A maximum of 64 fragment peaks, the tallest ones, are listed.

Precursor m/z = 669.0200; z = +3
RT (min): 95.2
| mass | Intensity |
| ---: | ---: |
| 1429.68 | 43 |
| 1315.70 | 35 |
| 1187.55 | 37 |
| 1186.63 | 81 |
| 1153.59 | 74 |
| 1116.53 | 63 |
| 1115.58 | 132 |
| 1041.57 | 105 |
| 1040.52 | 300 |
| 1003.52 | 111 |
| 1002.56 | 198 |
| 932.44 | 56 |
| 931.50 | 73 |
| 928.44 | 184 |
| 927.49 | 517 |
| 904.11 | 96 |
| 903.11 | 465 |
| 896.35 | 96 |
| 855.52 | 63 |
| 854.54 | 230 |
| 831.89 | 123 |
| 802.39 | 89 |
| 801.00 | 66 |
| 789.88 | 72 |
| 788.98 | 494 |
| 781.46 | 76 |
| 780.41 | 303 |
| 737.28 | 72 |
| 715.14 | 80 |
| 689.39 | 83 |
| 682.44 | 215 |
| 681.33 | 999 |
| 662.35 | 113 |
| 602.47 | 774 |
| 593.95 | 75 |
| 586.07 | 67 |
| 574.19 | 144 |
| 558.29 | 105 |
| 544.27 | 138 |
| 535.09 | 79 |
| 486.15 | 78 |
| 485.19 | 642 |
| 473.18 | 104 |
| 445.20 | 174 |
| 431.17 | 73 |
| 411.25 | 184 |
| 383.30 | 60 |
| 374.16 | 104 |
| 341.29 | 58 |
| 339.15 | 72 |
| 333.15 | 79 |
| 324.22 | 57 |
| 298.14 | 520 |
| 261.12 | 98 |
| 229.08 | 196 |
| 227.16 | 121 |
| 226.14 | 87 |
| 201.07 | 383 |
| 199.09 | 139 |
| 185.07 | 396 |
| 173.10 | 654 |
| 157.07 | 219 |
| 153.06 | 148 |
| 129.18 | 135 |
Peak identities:
y3 +ASR 333.15
y5 +KI 574.19
y6 +N[Deamidated] 689.39
y7 +L 802.39
y8 +E 931.50
y9 +A 1002.56
y10 +L 1115.58
y11 +A 1186.63
y12 +E 1315.70
y13 +N 1429.68
y14(2+) +F 788.98
y15(2+) +M 854.54
y16(2+) +P 903.11
b2 +TV 201.07
b3 +P 298.14
b14(2+) 780.41
y1-H2O 157.07
b4-H2O 411.25
a2 173.10
a6 662.35
y10(2+) or b5-H2O 558.29
b11(2+) or y16(3+) 602.47
y8 isotope 932.44
y10 isotope 1116.53
y11 isotope 1187.55
Ranking:
* TVPMFNEALAELN[Deamidated]KIASR: 98%
Theoretical neutral mass: 2004.0350 Da; Mass error: +1.6 ppm; Matched intensity: 47%; Cleavages seen: 14 of 17; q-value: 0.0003; Precursor neutral mass: 2004.038 Da

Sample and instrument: Protease for the digest: trypsin. Fragmentation by HCD; spectra measured on Orbitrap Fusion. Low-resolution MS/MS; allow 0.5 m/z on fragment masses.